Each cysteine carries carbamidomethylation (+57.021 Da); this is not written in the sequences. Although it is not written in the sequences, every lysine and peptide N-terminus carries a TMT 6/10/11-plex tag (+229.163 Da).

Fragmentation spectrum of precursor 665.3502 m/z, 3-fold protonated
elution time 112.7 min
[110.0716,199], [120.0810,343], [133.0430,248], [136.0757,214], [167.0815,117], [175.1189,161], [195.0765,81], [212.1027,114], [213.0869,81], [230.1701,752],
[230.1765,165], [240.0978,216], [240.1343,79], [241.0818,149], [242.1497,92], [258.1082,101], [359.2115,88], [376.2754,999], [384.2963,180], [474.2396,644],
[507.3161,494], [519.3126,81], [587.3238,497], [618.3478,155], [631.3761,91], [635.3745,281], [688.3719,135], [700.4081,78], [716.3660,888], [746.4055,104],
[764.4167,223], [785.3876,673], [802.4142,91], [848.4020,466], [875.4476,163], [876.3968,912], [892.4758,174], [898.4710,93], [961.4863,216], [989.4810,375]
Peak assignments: imm(C(cam)) at 133.0430 | intact tag at 230.1701 | internal QE-18 at 240.0978 | internal IQ at 242.1497 | internal QE at 258.1082 | b1 at 359.2115 | y1 at 376.2754 | b2 at 474.2396 | y2 at 507.3161 | b3 at 587.3238 | y3-17 at 618.3478 | y3 at 635.3745 | a4 at 688.3719 | b4 at 716.3660 | y4-18 at 746.4055 | y4 at 764.4167 | a5 at 848.4020 | y5-17 at 875.4476 | b5 at 876.3968 | y5 at 892.4758 | a6 at 961.4863 | b6 at 989.4810
Call: EDLECLIQEQMK (99%)
Modified residues: only the fixed ones | Molecular formula: C79[13C]8H146N18[15N]2O28S2 | Calculated mass: 1993.0266 Da | Precursor error: +1.1 ppm | Matched intensity: 73% | Bonds covered: 11 of 11 | Protein: Gamma-adducin (ADD3, Q9UEY8) | Location: 69-80 | Species: Homo sapiens | Precursor neutral mass: 1993.029 Da

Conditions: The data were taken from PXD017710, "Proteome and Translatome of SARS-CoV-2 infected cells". Sample species: Homo sapiens. Recorded for this sample: run type: fraction series; material: cells; fraction: 3. Proteins were subjected to digestion with trypsin. The peptide ions were fragmented by HCD; the mass spectrometer was Q Exactive HF.